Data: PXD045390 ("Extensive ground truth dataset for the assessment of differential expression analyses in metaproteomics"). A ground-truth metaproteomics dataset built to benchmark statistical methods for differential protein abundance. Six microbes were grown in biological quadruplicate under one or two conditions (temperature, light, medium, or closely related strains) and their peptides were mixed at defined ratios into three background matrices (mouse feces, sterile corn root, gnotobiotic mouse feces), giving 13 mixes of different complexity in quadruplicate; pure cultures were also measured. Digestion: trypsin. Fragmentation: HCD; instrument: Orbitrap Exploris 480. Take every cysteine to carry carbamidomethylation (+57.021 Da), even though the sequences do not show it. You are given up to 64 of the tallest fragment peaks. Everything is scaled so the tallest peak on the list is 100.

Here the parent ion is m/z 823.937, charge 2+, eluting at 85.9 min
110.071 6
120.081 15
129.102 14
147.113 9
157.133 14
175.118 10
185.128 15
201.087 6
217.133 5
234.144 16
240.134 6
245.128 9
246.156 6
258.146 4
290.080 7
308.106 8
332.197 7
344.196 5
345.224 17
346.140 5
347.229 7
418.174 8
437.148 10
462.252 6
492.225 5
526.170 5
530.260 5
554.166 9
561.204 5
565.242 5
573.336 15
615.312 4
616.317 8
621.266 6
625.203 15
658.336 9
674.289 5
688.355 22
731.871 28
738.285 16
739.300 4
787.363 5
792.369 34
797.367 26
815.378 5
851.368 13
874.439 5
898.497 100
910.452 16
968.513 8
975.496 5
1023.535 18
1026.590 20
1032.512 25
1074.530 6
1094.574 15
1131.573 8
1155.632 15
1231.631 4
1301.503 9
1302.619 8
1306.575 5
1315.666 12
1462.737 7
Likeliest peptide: AIFCEKPIDLDVAR
Chance of being right: 99%
Mods: only the fixed ones; Formula: C73H119N19O22S; Cleavages seen: 10 of 13; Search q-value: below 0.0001; Precursor neutral mass: 1645.859 Da
Assigned peaks: 175.118 (y1); 246.156 (y2); 345.224 (y3); 573.336 (y5); 688.355 (y6); 898.497 (y8); 1026.590 (y9); 1155.632 (y10); 1315.666 (y11); 658.336 (y11++); 1462.737 (y12); 731.871 (y12++); 185.128 (b2); 332.197 (b3); 492.225 (b4); 621.266 (b5); 1074.530 (b9); 157.133 (a2); 240.134 (int EK-H2O); 258.146 (int EK); 290.080 (int CE); 308.106 (int FC); 418.174 (int CEK); 437.148 (int FCE); 565.242 (int FCEK); 120.081 (imm. F)
Another precursor seems to contribute: DNGMHALIGYDDLSK, 2+, precursor 824.88. Ions: 147.113 (y1); 234.144 (y2); 347.229 (y3); 462.252 (y4); 797.367 (y7); 910.452 (y8); 1023.535 (y9); 1094.574 (y10); 1231.631 (y11)